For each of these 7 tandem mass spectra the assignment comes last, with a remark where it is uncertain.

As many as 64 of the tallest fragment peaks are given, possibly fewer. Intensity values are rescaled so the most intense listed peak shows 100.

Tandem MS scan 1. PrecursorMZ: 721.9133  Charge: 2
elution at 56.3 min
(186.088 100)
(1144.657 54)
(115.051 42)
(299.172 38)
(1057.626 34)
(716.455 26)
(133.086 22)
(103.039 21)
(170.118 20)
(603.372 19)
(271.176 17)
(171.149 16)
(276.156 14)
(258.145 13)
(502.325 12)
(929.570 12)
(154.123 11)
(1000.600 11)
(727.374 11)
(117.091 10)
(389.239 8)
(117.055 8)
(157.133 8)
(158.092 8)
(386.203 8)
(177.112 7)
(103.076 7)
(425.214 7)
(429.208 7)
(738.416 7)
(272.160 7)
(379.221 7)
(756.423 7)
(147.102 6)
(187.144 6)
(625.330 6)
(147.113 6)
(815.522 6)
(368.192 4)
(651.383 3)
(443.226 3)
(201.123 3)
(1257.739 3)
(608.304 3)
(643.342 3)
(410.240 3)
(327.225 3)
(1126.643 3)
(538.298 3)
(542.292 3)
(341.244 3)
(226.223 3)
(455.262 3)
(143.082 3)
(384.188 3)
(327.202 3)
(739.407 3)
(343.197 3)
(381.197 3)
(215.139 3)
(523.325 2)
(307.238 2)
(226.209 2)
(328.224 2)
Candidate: [Carbamyl]-AALSGANVLTLIEK
Estimated confidence: 0.90
Source protein: Prolow-density lipoprotein receptor-related protein 1 (Lrp1, Q91ZX7)
Organism: Mus musculus
Measured neutral mass: 1441.812 Da
Fragment matches:
(186.088 100) b2
(1144.657 54) y11
(115.051 42) b1
(299.172 38) b3
(1057.626 34) y10
(716.455 26) y6
(133.086 22) unknown
(103.039 21) unknown
(170.118 20) unknown
(603.372 19) y5
(271.176 17) a3
(171.149 16) unknown
(276.156 14) y2
(258.145 13) y2-H2O
(502.325 12) y4
(929.570 12) y8
(154.123 11) unknown
(1000.600 11) y9
(727.374 11) b8
(117.091 10) unknown
(389.239 8) y3
(117.055 8) unknown
(157.133 8) unknown
(158.092 8) a2
(386.203 8) b4
(177.112 7) unknown
(103.076 7) unknown
(425.214 7) b5-H2O
(429.208 7) unknown
(738.416 7) unknown
(272.160 7) int ALS
(379.221 7) unknown
(756.423 7) unknown
(147.102 6) unknown
(187.144 6) int LT-CO
(625.330 6) unknown
(147.113 6) y1
(815.522 6) y7
(368.192 4) b4-H2O
(651.383 3) unknown
(443.226 3) b5
(201.123 3) int LS
(1257.739 3) y12
(608.304 3) unknown
(643.342 3) unknown
(410.240 3) unknown
(327.225 3) unknown
(1126.643 3) y11-H2O
(538.298 3) unknown
(542.292 3) unknown
(341.244 3) unknown
(226.223 3) unknown
(455.262 3) unknown
(143.082 3) unknown
(384.188 3) unknown
(327.202 3) int NVL
(739.407 3) unknown
(343.197 3) unknown
(381.197 3) unknown
(215.139 3) int LT
(523.325 2) unknown
(307.238 2) unknown
(226.209 2) unknown
(328.224 2) int LTL

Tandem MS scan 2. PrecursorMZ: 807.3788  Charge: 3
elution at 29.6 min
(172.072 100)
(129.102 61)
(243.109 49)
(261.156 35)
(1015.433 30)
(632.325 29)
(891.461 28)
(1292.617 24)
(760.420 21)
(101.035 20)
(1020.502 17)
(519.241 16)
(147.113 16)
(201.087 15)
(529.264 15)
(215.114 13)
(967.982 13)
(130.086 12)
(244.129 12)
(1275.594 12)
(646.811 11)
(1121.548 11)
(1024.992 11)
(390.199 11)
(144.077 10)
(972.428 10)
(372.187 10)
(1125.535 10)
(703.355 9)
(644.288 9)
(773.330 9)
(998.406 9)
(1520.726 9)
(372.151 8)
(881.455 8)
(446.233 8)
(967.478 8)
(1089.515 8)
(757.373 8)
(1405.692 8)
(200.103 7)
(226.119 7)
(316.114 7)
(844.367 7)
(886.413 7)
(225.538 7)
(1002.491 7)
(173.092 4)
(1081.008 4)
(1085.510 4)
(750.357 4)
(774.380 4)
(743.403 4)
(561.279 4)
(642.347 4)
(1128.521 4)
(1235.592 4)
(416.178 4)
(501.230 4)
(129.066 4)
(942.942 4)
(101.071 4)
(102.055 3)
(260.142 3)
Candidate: [Carbamyl]-GAAEDGDKLDIGNTEMKLEENK
Estimated confidence: 0.90
Source protein: B-cell receptor-associated protein 31 (Bcap31, Q61335)
Organism: Mus musculus
Measured neutral mass: 2419.115 Da
Fragment matches:
(172.072 100) b2
(129.102 61) y1-H2O
(243.109 49) b3
(261.156 35) y2
(1015.433 30) b10
(632.325 29) y5
(891.461 28) y7
(1292.617 24) y11
(760.420 21) y6
(101.035 20) b1
(1020.502 17) y8
(519.241 16) y4
(147.113 16) y1
(201.087 15) int AE
(529.264 15) unknown
(215.114 13) a3
(967.982 13) y17^2+i
(130.086 12) y1-NH3
(244.129 12) y2-NH3
(1275.594 12) y11-NH3
(646.811 11) y11^2
(1121.548 11) y9
(1024.992 11) y18^2
(390.199 11) y3
(144.077 10) a2
(972.428 10) unknown
(372.187 10) y3-H2O
(1125.535 10) unknown
(703.355 9) y12^2
(644.288 9) unknown
(773.330 9) unknown
(998.406 9) b10-NH3
(1520.726 9) y13
(372.151 8) b4
(881.455 8) y15^2
(446.233 8) y7^2
(967.478 8) y17^2
(1089.515 8) y19^2
(757.373 8) unknown
(1405.692 8) y12
(200.103 7) unknown
(226.119 7) unknown
(316.114 7) int AED
(844.367 7) unknown
(886.413 7) unknown
(225.538 7) unknown
(1002.491 7) y8-H2O
(173.092 4) int AE-CO
(1081.008 4) y19-NH3^2
(1085.510 4) unknown
(750.357 4) y20^3
(774.380 4) unknown
(743.403 4) unknown
(561.279 4) y9^2
(642.347 4) unknown
(1128.521 4) b11
(1235.592 4) y10
(416.178 4) int DGDK
(501.230 4) y4-H2O
(129.066 4) unknown
(942.942 4) b18-NH3^2
(101.071 4) unknown
(102.055 3) imm. E
(260.142 3) int MK

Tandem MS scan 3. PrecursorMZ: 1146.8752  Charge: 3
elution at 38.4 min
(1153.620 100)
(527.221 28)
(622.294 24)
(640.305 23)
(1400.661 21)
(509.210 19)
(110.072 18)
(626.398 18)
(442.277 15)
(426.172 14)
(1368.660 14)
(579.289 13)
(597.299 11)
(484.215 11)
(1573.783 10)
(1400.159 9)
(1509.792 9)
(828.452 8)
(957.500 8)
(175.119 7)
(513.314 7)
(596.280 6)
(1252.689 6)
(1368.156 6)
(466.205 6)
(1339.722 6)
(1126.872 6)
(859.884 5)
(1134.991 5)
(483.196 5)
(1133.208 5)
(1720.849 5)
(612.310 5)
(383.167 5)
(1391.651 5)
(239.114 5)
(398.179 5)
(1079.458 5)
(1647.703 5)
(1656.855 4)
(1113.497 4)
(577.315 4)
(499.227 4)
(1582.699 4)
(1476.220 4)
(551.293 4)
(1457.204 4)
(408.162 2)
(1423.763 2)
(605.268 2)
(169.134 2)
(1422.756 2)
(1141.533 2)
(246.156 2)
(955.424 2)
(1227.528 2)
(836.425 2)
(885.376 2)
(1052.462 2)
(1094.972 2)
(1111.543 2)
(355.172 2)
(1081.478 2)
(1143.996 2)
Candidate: [Carbamyl]-SGTHTLPVEQGDMQGHFSM[Oxidation]SVPVESDIAPVAR
Estimated confidence: 0.85
Other candidates: other [0.15]
Source protein: Alpha-2-macroglobulin (A2M, Q7SIH1)
Organism: Bos taurus
Measured neutral mass: 3437.604 Da
Fragment matches:
(1153.620 100) y11
(527.221 28) b5
(622.294 24) b6-H2O
(640.305 23) b6
(1400.661 21) y26^2+i
(509.210 19) b5-H2O
(110.072 18) imm. H
(626.398 18) y6
(442.277 15) y4
(426.172 14) b4
(1368.660 14) y26-CH4SO^2+i
(579.289 13) unknown
(597.299 11) unknown
(484.215 11) unknown
(1573.783 10) y15
(1400.159 9) y26^2
(1509.792 9) y15-CH4SO
(828.452 8) y8
(957.500 8) y9
(175.119 7) y1
(513.314 7) y5
(596.280 6) unknown
(1252.689 6) y12
(1368.156 6) y26-CH4SO^2
(466.205 6) unknown
(1339.722 6) y13
(1126.872 6) unknown
(859.884 5) b16^2
(1134.991 5) b21-NH3^2
(483.196 5) unknown
(1133.208 5) unknown
(1720.849 5) y16
(612.310 5) a6
(383.167 5) unknown
(1391.651 5) y26-NH3^2
(239.114 5) int TH
(398.179 5) a4
(1079.458 5) unknown
(1647.703 5) unknown
(1656.855 4) y16-CH4SO
(1113.497 4) unknown
(577.315 4) y11^2
(499.227 4) a5
(1582.699 4) unknown
(1476.220 4) unknown
(551.293 4) unknown
(1457.204 4) unknown
(408.162 2) b4-H2O
(1423.763 2) y14-CH4SO+i
(605.268 2) unknown
(169.134 2) unknown
(1422.756 2) y14-CH4SO
(1141.533 2) unknown
(246.156 2) y2
(955.424 2) unknown
(1227.528 2) unknown
(836.425 2) b8
(885.376 2) unknown
(1052.462 2) unknown
(1094.972 2) unknown
(1111.543 2) unknown
(355.172 2) unknown
(1081.478 2) unknown
(1143.996 2) unknown

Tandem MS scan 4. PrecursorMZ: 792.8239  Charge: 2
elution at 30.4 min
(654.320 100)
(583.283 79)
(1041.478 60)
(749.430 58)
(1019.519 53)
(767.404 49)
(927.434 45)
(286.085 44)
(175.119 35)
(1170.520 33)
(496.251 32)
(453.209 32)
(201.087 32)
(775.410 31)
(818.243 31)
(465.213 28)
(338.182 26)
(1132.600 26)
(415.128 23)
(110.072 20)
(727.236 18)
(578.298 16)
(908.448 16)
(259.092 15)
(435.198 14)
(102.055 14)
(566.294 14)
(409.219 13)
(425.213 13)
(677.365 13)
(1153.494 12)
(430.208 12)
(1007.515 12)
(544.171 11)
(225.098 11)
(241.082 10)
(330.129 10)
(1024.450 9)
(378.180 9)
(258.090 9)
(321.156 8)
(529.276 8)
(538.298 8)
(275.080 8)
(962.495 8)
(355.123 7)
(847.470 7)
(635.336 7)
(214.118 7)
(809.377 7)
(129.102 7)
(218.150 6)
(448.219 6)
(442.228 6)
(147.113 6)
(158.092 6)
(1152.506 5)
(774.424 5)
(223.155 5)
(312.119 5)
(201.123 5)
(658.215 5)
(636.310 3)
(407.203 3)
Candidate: C[Pyro-carbamidomethyl]AAEENC[Carbamidomethyl]LASSAYR
Estimated confidence: 0.70
Other candidates: other [0.30]
Measured neutral mass: 1583.633 Da
Fragment matches:
(654.320 100) y6
(583.283 79) y5
(1041.478 60) y9
(749.430 58) unknown
(1019.519 53) unknown
(767.404 49) y7
(927.434 45) y8
(286.085 44) b3
(175.119 35) y1
(1170.520 33) y10
(496.251 32) y4
(453.209 32) unknown
(201.087 32) int AE
(775.410 31) unknown
(818.243 31) b7
(465.213 28) unknown
(338.182 26) y2
(1132.600 26) unknown
(415.128 23) b4
(110.072 20) unknown
(727.236 18) unknown
(578.298 16) unknown
(908.448 16) unknown
(259.092 15) int EE
(435.198 14) unknown
(102.055 14) imm. E
(566.294 14) unknown
(409.219 13) y3
(425.213 13) unknown
(677.365 13) unknown
(1153.494 12) y10-NH3
(430.208 12) unknown
(1007.515 12) unknown
(544.171 11) b5
(225.098 11) unknown
(241.082 10) int EE-H2O
(330.129 10) int AEE
(1024.450 9) y9-NH3
(378.180 9) unknown
(258.090 9) a3
(321.156 8) y2-NH3
(529.276 8) unknown
(538.298 8) unknown
(275.080 8) int NC[Carbamidomethyl]
(962.495 8) unknown
(355.123 7) unknown
(847.470 7) unknown
(635.336 7) unknown
(214.118 7) unknown
(809.377 7) unknown
(129.102 7) unknown
(218.150 6) unknown
(448.219 6) unknown
(442.228 6) unknown
(147.113 6) unknown
(158.092 6) y1-NH3
(1152.506 5) y10-H2O
(774.424 5) unknown
(223.155 5) unknown
(312.119 5) int AEE-H2O
(201.123 5) unknown
(658.215 5) b6
(636.310 3) y6-H2O
(407.203 3) unknown

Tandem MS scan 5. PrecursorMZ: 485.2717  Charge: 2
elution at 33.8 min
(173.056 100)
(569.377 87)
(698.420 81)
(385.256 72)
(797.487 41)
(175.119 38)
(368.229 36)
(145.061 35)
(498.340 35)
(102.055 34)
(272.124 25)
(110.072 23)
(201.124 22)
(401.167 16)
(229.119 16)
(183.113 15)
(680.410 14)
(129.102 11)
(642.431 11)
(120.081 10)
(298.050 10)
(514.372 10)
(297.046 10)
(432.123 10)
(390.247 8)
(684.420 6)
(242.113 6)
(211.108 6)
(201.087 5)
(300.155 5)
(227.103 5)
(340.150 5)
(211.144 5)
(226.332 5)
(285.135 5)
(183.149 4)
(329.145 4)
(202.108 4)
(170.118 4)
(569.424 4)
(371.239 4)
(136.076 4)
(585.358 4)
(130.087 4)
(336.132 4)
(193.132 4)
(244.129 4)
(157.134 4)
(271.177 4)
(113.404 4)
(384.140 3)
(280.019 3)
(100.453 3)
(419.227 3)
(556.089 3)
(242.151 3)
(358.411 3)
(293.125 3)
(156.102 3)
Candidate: [Carbamyl]-EVEAIPLR
Estimated confidence: 0.90
Source protein: Metalloreductase STEAP3 (Steap3, Q8CI59)
Organism: Mus musculus
Measured neutral mass: 968.529 Da
Fragment matches:
(173.056 100) b1
(569.377 87) y5
(698.420 81) y6
(385.256 72) y3
(797.487 41) y7
(175.119 38) y1
(368.229 36) y3-NH3
(145.061 35) a1
(498.340 35) y4
(102.055 34) imm. E
(272.124 25) b2
(110.072 23) unknown
(201.124 22) int VE-CO
(401.167 16) b3
(229.119 16) int VE
(183.113 15) unknown
(680.410 14) y6-H2O
(129.102 11) unknown
(642.431 11) unknown
(120.081 10) unknown
(298.050 10) unknown
(514.372 10) unknown
(297.046 10) unknown
(432.123 10) unknown
(390.247 8) unknown
(684.420 6) unknown
(242.113 6) unknown
(211.108 6) int VE-H2O
(201.087 5) int EA
(300.155 5) int VEA
(227.103 5) unknown
(340.150 5) unknown
(211.144 5) int IP
(226.332 5) unknown
(285.135 5) unknown
(183.149 4) int IP-CO
(329.145 4) unknown
(202.108 4) unknown
(170.118 4) unknown
(569.424 4) unknown
(371.239 4) unknown
(136.076 4) unknown
(585.358 4) unknown
(130.087 4) unknown
(336.132 4) unknown
(193.132 4) unknown
(244.129 4) a2
(157.134 4) unknown
(271.177 4) y2-NH3
(113.404 4) unknown
(384.140 3) unknown
(280.019 3) unknown
(100.453 3) unknown
(419.227 3) unknown
(556.089 3) unknown
(242.151 3) unknown
(358.411 3) unknown
(293.125 3) unknown
(156.102 3) unknown

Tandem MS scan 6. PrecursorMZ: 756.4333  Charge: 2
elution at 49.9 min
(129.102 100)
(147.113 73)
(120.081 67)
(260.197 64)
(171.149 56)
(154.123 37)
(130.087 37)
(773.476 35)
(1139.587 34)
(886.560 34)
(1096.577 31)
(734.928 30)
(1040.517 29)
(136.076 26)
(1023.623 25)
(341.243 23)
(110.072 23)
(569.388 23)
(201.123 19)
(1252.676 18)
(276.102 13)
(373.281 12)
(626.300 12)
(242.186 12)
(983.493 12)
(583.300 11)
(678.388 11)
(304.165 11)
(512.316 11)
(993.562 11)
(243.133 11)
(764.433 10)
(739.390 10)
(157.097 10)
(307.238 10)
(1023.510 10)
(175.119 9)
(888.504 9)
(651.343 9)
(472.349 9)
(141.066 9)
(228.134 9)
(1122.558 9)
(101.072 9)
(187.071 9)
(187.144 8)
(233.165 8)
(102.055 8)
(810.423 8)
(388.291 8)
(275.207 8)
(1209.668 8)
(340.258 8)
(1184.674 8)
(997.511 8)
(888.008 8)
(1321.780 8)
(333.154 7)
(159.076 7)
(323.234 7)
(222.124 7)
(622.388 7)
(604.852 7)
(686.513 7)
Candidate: [Carbamyl]-LFGQHLATEVILK
Estimated confidence: 0.85
Other candidates: other [0.15]
Source protein: Torsin-1B (Tor1b, Q9ER41)
Organism: Mus musculus
Measured neutral mass: 1510.852 Da
Fragment matches:
(129.102 100) a1
(147.113 73) y1
(120.081 67) imm. F
(260.197 64) y2
(171.149 56) unknown
(154.123 37) unknown
(130.087 37) y1-NH3
(773.476 35) y7
(1139.587 34) b10
(886.560 34) y8
(1096.577 31) unknown
(734.928 30) unknown
(1040.517 29) b9
(136.076 26) unknown
(1023.623 25) y9
(341.243 23) unknown
(110.072 23) imm. H
(569.388 23) unknown
(201.123 19) unknown
(1252.676 18) b11
(276.102 13) unknown
(373.281 12) y3
(626.300 12) b5
(242.186 12) y2-H2O
(983.493 12) unknown
(583.300 11) unknown
(678.388 11) y12^2
(304.165 11) b2
(512.316 11) y9^2
(993.562 11) unknown
(243.133 11) unknown
(764.433 10) unknown
(739.390 10) b6
(157.097 10) b1
(307.238 10) unknown
(1023.510 10) unknown
(175.119 9) unknown
(888.504 9) unknown
(651.343 9) unknown
(472.349 9) y4
(141.066 9) unknown
(228.134 9) unknown
(1122.558 9) b10-NH3
(101.072 9) imm. Q
(187.071 9) unknown
(187.144 8) unknown
(233.165 8) unknown
(102.055 8) imm. E
(810.423 8) b7
(388.291 8) unknown
(275.207 8) unknown
(1209.668 8) unknown
(340.258 8) unknown
(1184.674 8) unknown
(997.511 8) unknown
(888.008 8) unknown
(1321.780 8) unknown
(333.154 7) int FGQ
(159.076 7) unknown
(323.234 7) unknown
(222.124 7) unknown
(622.388 7) unknown
(604.852 7) y11^2
(686.513 7) unknown

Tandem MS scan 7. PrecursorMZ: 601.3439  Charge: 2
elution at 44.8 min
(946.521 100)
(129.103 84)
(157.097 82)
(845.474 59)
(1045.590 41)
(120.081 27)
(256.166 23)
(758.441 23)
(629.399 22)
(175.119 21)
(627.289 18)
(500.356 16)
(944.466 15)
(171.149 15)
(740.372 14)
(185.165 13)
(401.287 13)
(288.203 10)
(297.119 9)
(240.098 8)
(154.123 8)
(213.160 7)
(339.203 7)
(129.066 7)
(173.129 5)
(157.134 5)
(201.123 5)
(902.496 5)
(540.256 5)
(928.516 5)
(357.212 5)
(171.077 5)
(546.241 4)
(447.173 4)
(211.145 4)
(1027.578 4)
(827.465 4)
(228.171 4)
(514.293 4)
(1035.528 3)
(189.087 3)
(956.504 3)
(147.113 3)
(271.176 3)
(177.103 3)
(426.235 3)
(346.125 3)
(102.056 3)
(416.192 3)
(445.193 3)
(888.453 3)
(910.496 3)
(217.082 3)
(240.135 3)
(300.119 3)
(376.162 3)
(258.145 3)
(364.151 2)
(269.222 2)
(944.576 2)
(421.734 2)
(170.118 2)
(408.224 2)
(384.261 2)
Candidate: [Carbamyl]-IVTSEEVIIR
Estimated confidence: 0.85
Other candidates: other [0.15]
Source protein: Neuroplastin (Nptn, P97300)
Organism: Mus musculus
Measured neutral mass: 1200.673 Da
Fragment matches:
(946.521 100) y8
(129.103 84) a1
(157.097 82) b1
(845.474 59) y7
(1045.590 41) y9
(120.081 27) unknown
(256.166 23) b2
(758.441 23) y6
(629.399 22) y5
(175.119 21) y1
(627.289 18) unknown
(500.356 16) y4
(944.466 15) unknown
(171.149 15) unknown
(740.372 14) unknown
(185.165 13) int VI-CO
(401.287 13) y3
(288.203 10) y2
(297.119 9) unknown
(240.098 8) unknown
(154.123 8) unknown
(213.160 7) int VI
(339.203 7) b3-H2O
(129.066 7) unknown
(173.129 5) int VT-CO
(157.134 5) unknown
(201.123 5) int VT
(902.496 5) unknown
(540.256 5) unknown
(928.516 5) y8-H2O
(357.212 5) b3
(171.077 5) int TS-H2O
(546.241 4) unknown
(447.173 4) int TSEE
(211.145 4) unknown
(1027.578 4) b9
(827.465 4) y7-H2O
(228.171 4) a2
(514.293 4) y9-H2O^2
(1035.528 3) unknown
(189.087 3) int TS
(956.504 3) unknown
(147.113 3) unknown
(271.176 3) y2-NH3
(177.103 3) unknown
(426.235 3) b4-H2O
(346.125 3) int SEE
(102.056 3) imm. E
(416.192 3) unknown
(445.193 3) int SEEV
(888.453 3) unknown
(910.496 3) unknown
(217.082 3) int SE
(240.135 3) unknown
(300.119 3) unknown
(376.162 3) unknown
(258.145 3) unknown
(364.151 2) unknown
(269.222 2) unknown
(944.576 2) unknown
(421.734 2) unknown
(170.118 2) unknown
(408.224 2) unknown
(384.261 2) y3-NH3

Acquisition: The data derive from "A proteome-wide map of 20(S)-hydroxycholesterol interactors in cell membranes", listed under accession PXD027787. Sample from Mus musculus. Biotinylated probe pulldowns from NIH3T3 cell lysates; on-bead reduction, alkylation and trypsin digestion; C18 stage-tip desalting; TMT6/TMT10 labelling or label-free; Orbitrap Eclipse with real-time search and Q Exactive HF. Conditions of this sample: strain: NIH3T3; material: cell lysate; extract: biotinylated 20(S)-hydroxycholesterol probe pulldown. The sample was digested using trypsin. The data were collected using HCD fragmentation.